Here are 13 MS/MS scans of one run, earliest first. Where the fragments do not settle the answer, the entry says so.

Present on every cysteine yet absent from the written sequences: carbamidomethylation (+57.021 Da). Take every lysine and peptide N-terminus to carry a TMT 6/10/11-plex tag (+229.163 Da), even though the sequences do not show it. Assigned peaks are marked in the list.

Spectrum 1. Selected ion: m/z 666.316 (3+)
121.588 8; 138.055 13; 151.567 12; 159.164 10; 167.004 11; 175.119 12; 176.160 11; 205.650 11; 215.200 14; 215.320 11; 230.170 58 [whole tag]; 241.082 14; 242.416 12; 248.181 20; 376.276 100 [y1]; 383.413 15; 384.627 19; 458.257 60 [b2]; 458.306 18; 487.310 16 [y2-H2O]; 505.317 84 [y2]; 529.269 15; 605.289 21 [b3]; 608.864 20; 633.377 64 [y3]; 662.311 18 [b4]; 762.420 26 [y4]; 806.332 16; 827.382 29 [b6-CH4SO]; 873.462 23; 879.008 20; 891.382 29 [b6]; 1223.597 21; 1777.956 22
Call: NNM(ox)GNDTNEEQEK [probable, 95%]
Theoretical neutral mass: 1995.9209 Da
Share of listed intensity explained: 59%
Residues the ladder does not order: N1-N2, N5-D6, T7-E9

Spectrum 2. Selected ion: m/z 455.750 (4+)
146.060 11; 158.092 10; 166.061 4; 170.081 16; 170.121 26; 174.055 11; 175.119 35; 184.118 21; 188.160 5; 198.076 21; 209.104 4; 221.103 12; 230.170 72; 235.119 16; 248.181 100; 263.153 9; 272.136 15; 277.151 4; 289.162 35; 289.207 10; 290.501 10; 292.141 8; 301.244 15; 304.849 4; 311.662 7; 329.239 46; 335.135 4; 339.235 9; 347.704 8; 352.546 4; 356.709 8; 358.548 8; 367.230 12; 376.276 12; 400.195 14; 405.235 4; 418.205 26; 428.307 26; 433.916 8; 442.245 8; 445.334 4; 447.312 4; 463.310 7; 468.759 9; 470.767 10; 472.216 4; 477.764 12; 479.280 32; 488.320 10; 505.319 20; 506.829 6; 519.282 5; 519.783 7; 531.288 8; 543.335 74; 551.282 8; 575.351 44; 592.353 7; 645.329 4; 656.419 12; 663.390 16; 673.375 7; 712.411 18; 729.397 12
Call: none found

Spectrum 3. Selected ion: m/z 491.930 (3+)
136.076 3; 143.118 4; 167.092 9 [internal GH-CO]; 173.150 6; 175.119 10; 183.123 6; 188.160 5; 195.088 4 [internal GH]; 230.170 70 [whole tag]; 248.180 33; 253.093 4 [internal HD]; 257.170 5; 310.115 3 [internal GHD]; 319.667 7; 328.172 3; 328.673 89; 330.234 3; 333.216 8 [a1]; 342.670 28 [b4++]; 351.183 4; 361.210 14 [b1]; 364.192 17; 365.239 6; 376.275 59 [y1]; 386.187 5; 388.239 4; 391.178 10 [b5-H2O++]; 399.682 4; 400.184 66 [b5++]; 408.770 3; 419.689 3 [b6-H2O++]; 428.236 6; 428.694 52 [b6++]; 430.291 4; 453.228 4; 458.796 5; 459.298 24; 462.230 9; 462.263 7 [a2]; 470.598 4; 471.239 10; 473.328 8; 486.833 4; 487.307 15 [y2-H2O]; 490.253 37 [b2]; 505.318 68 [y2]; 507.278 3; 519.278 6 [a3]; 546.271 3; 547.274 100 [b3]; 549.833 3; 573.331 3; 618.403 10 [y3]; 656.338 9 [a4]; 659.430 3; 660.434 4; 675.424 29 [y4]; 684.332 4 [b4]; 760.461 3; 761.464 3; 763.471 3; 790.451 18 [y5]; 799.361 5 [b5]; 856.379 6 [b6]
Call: MEGHDGIEK [secure, 99%]
Theoretical neutral mass: 1472.7699 Da
Share of listed intensity explained: 67%
Residues the ladder does not order: none

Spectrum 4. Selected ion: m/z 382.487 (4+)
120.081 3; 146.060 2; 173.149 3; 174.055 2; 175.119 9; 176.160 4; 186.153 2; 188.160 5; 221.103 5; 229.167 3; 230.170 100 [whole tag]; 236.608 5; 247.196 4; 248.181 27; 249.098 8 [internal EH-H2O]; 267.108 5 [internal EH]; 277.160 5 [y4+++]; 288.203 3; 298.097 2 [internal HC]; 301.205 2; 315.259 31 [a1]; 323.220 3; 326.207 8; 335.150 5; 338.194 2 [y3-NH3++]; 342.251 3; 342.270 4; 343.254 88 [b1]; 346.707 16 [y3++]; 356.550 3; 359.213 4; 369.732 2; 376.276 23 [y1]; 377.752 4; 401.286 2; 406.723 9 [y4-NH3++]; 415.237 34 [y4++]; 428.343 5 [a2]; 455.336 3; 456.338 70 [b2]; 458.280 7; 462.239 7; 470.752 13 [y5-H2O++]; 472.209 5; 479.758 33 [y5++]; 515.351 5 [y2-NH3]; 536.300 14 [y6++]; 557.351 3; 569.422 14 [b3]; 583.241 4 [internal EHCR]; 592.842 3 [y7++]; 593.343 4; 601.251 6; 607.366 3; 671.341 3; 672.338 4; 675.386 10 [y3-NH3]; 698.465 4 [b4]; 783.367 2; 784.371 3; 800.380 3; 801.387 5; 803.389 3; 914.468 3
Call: LLLEHCRK [uncertain, 45%]; else ILLEHCRK [uncertain, 45%]
These differ only by I and L, which have the same mass.

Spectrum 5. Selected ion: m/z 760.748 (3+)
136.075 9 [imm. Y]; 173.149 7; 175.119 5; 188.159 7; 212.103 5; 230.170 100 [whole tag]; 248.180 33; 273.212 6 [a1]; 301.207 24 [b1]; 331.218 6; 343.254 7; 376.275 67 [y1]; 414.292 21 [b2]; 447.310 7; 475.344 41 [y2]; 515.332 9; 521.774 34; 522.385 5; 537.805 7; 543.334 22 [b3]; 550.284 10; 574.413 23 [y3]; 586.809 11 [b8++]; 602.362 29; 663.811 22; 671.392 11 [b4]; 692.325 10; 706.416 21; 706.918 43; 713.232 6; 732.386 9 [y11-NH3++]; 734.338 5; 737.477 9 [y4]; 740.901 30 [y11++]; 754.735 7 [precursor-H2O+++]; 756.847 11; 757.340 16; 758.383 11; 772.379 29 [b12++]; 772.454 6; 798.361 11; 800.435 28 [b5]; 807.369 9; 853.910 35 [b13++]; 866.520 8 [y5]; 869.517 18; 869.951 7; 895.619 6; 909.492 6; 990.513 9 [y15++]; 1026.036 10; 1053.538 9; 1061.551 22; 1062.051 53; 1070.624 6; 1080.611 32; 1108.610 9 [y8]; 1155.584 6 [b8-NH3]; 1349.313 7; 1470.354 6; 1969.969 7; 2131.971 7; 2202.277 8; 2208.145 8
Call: ALEQETRDGGQEYVVK [secure, 99%]
Theoretical neutral mass: 2279.2163 Da
Share of listed intensity explained: 48%
Residues the ladder does not order: T6-D8, G9-Q11

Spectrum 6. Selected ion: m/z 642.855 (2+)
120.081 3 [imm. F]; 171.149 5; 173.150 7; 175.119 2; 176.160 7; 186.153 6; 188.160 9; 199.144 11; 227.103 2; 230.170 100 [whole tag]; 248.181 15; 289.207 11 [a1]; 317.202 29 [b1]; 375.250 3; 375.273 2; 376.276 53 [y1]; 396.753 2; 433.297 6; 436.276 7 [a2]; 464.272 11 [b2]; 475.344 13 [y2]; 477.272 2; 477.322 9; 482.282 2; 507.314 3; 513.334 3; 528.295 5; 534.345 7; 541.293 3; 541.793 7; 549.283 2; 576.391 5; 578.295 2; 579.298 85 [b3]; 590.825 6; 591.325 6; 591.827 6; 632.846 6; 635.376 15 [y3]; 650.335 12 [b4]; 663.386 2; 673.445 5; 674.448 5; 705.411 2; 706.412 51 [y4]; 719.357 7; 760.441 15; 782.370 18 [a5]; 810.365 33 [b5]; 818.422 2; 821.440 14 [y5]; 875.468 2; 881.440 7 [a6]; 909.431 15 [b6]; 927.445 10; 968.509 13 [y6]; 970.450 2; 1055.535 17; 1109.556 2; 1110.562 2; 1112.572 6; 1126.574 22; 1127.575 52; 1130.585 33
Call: SFDACVK [secure, 99%]
Theoretical neutral mass: 1283.6950 Da
Share of listed intensity explained: 59%
Residues the ladder does not order: none

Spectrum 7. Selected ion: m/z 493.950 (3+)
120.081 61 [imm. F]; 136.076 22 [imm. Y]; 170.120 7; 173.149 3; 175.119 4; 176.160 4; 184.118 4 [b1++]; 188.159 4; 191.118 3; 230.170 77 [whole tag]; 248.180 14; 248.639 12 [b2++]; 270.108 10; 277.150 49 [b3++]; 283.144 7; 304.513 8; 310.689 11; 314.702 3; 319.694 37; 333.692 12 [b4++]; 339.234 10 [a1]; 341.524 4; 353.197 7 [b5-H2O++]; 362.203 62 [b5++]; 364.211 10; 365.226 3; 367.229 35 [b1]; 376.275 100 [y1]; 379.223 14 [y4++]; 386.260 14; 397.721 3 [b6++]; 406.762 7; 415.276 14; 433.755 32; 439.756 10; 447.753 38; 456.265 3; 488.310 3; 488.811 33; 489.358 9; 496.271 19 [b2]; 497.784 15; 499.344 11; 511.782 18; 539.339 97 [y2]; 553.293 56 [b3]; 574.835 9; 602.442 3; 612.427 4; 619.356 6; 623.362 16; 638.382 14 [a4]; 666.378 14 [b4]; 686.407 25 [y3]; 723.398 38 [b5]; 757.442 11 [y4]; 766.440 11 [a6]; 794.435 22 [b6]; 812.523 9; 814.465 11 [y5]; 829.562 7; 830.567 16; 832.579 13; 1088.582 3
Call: HEGLGAFYK [secure, 99%]
Theoretical neutral mass: 1478.8287 Da
Share of listed intensity explained: 65%
Residues the ladder does not order: none

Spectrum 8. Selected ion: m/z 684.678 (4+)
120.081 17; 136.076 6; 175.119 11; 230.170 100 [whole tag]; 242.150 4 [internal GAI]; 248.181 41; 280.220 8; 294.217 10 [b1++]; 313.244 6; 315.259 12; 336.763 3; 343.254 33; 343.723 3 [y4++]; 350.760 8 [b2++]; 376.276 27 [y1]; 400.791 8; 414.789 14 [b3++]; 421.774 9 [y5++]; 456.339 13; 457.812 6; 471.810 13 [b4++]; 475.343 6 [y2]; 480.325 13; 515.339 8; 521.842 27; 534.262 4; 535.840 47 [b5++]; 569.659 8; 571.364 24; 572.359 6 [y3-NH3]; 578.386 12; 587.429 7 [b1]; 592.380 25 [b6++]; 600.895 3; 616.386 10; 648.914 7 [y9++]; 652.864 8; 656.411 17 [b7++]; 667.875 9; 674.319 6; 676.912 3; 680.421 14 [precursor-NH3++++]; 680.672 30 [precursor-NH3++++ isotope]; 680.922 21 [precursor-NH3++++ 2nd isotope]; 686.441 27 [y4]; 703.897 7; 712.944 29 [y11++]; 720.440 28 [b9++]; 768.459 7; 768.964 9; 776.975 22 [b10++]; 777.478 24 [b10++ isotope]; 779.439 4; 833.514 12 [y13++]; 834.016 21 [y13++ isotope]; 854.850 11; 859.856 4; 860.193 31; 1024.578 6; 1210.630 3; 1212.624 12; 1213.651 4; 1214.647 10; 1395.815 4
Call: KLQNQLQGAIVIERPNVK [secure, 99%]
Theoretical neutral mass: 2734.6790 Da
Share of listed intensity explained: 56%
Residues the ladder does not order: G8-A9, V11-E13, P15-N16

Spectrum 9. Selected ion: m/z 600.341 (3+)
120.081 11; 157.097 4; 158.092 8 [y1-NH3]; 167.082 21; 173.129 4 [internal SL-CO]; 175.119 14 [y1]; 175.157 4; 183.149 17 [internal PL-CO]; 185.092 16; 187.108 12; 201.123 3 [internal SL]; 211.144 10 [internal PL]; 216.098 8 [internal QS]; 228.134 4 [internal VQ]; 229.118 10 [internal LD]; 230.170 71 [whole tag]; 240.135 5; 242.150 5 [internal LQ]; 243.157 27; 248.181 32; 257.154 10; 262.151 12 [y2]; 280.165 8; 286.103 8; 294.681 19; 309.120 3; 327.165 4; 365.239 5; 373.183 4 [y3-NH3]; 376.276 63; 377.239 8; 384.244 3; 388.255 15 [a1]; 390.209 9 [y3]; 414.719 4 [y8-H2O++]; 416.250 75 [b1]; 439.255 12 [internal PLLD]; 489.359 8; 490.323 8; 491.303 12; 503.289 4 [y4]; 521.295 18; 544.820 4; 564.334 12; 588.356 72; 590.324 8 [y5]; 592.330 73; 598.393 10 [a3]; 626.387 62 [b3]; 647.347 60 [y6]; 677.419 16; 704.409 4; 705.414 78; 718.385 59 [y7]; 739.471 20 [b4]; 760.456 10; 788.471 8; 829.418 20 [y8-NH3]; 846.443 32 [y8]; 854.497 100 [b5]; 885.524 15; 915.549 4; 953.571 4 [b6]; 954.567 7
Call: WPLLDVQAGSLQSR [secure, 99%]
Theoretical neutral mass: 1797.9940 Da
Share of listed intensity explained: 52%
Residues the ladder does not order: P2-L3

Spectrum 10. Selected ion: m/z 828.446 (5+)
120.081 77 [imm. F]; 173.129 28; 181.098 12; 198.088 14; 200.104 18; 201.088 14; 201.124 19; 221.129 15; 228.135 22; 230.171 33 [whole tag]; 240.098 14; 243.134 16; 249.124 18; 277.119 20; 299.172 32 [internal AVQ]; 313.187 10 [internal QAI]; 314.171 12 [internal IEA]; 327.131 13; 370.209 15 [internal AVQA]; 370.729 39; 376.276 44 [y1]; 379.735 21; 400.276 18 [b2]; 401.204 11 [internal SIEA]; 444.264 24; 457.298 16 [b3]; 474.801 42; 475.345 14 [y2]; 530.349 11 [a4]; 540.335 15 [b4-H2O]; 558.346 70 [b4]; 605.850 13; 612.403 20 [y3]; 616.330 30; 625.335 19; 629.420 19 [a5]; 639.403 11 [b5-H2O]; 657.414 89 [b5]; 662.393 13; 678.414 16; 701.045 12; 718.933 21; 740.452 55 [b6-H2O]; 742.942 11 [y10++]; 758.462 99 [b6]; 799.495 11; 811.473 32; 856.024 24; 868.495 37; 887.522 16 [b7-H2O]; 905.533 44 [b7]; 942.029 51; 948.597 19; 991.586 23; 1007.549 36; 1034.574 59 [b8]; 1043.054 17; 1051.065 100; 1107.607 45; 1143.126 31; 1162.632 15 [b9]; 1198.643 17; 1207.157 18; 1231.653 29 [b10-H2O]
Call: GIGTVTFEQSIEAVQAISM(ox)FNGQLLFDRPMHVK [uncertain, 55%]; else GIGTVTFEQSIEAVQAISMFNGQLLFDRPM(ox)HVK [outside chance, 35%]
Localization is not certain.

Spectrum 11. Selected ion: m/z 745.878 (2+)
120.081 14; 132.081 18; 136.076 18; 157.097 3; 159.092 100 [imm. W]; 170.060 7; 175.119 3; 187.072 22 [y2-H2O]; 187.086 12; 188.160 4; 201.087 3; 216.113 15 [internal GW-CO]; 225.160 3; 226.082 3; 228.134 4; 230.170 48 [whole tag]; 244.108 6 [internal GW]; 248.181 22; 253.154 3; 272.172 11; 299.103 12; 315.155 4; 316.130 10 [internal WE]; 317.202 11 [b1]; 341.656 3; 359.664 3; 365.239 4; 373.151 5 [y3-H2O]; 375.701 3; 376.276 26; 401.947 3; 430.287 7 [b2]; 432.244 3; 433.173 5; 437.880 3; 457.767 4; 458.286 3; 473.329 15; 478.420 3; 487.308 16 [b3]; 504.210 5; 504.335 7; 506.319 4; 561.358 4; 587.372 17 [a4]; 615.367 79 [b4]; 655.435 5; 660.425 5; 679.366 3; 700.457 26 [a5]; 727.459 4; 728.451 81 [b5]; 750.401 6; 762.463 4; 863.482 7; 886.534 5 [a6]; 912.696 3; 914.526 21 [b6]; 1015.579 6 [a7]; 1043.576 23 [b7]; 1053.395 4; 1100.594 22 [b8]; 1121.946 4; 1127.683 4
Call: SLGQLWEGWEG [probable, 90%]
Theoretical neutral mass: 1489.7404 Da
Share of listed intensity explained: 64%
Residues the ladder does not order: W9-G11

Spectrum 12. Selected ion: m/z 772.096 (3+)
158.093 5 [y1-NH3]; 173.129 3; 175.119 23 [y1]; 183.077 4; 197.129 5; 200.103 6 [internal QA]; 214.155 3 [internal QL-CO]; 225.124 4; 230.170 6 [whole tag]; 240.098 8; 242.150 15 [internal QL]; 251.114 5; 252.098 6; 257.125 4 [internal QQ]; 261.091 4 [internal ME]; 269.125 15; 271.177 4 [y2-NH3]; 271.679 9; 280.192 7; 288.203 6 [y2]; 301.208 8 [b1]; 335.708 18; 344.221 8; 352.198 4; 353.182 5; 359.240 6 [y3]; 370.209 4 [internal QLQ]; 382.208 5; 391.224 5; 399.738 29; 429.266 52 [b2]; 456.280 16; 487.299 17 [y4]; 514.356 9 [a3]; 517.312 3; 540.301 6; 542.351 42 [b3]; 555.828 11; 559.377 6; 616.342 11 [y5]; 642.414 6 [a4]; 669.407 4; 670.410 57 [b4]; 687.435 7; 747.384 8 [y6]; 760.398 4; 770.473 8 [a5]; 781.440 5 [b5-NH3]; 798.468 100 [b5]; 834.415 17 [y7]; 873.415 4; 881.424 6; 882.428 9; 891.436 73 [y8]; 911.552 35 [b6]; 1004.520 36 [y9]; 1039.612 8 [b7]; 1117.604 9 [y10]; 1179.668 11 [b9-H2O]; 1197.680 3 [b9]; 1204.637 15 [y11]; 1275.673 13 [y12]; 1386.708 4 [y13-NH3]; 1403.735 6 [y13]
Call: AQLQQIQASLLGSMEQALR [secure, 99%]
Theoretical neutral mass: 2313.2678 Da
Share of listed intensity explained: 75%
Residues the ladder does not order: none

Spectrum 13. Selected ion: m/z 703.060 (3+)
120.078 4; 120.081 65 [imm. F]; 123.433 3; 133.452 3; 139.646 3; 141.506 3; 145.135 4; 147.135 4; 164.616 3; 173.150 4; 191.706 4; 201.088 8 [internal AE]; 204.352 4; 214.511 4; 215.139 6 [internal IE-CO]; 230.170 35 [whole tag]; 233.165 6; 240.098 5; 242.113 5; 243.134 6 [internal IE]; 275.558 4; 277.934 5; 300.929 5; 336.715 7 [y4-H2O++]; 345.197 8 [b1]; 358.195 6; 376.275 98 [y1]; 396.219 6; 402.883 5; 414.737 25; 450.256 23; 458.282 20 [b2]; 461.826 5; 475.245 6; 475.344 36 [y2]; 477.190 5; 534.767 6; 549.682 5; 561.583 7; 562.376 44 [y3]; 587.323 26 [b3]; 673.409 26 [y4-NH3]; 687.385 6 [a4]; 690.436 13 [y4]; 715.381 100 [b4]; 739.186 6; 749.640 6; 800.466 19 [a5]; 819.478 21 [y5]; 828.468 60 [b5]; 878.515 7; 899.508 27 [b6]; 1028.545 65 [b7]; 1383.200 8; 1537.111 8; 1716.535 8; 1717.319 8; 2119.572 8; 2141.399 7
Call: DIEQIAEFLEQSVK [secure, 99%]
Theoretical neutral mass: 2106.1614 Da
Share of listed intensity explained: 75%
Residues the ladder does not order: F8-L9

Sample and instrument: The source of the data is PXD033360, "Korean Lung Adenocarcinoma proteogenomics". Source organism: Homo sapiens. Sample conditions: material: lung tissue; clinical group: never-smoker lung adenocarcinoma without EGFR or ALK alteration; extract: tryptic peptides, high-pH reversed-phase fraction, global proteome; fraction: 23. Proteolysis was carried out with trypsin. Tandem mass spectra were obtained on Q Exactive by means of HCD fragmentation.